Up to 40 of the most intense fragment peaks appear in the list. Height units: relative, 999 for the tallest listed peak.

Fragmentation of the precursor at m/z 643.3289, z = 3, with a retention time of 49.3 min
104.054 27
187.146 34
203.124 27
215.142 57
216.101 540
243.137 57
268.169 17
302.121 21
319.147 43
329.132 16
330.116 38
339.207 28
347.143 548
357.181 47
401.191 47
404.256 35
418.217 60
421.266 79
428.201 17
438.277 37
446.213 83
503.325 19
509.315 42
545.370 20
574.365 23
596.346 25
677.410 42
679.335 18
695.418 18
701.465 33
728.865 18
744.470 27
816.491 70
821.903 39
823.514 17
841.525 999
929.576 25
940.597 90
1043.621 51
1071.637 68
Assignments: no ion series assigned
First choice: no reliable match
Observed mass: 1926.965 Da

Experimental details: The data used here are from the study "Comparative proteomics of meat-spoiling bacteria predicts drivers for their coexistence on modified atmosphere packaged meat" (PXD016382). Experimental condition: material: bacterial cells; medium: meat simulation medium; time: exponential growth phase. Protease used: trypsin. For these measurements the instrument was Q Exactive HF-X and fragmentation was done by HCD.